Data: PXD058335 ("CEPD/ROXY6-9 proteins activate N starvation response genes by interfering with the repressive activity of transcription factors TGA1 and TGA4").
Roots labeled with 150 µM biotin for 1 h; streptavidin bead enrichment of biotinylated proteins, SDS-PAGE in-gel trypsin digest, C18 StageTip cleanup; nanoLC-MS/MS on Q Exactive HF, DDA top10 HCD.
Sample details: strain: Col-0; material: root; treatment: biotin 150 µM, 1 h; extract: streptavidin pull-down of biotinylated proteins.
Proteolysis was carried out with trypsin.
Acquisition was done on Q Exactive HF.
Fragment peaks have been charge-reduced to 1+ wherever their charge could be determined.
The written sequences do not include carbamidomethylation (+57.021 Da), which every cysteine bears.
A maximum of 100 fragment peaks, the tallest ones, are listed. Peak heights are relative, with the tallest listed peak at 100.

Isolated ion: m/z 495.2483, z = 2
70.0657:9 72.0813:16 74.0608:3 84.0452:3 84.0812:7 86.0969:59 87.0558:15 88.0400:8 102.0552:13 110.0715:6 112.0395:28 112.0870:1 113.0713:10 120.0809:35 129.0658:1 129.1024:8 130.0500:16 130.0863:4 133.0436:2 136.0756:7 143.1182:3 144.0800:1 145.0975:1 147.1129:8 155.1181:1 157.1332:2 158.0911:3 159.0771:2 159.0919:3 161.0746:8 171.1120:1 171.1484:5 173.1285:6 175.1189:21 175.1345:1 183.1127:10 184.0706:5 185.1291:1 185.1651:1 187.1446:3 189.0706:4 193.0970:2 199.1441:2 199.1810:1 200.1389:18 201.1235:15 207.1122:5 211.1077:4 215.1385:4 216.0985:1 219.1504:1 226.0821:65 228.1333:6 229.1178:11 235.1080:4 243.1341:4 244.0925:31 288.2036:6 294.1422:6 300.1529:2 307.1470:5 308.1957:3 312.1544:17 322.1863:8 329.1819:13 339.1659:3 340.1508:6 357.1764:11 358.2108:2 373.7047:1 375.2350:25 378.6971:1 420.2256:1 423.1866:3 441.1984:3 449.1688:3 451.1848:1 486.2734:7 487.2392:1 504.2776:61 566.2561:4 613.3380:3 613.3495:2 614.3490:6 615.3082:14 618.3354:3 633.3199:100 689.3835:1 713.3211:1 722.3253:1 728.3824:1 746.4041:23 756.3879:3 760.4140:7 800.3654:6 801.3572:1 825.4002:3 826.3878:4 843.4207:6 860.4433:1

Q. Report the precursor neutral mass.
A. 988.482 Da, where the mass equals 2 times (m/z − 1.00728).

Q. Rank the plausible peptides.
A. (ac)-SNLEESLR
Posterior probability: 0.99
Other contenders: nothing close

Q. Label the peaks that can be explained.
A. 84.0452: imm. E-H2O | 86.0969: imm. L/I | 87.0558: imm. N | 102.0552: a1+ | 112.0870: imm. R-NH3 | 130.0500: b1+ | 158.0911: y1-NH3+ | 173.1285: int. SL-CO | 175.1189: y1+ | 183.1127: int. SL-H2O | 200.1389: int. NL-CO | 201.1235: int. SL | 215.1385: int. LE-CO | 216.0985: a2+ | 226.0821: b2-H2O+ | 228.1333: int. NL | 243.1341: int. LE | 244.0925: b2+ | 288.2036: y2+ | 329.1819: a3+ | 339.1659: b3-H2O+ | 340.1508: b3-NH3+ | 357.1764: b3+ | 358.2108: y3-NH3+ | 373.7047: y6++ | 375.2350: y3+ | 504.2776: y4+ | 615.3082: y5-H2O+ | 633.3199: y5+ | 746.4041: y6+ | 843.4207: y7-NH3+ | 860.4433: y7+

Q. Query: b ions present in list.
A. b1, b2 and b3.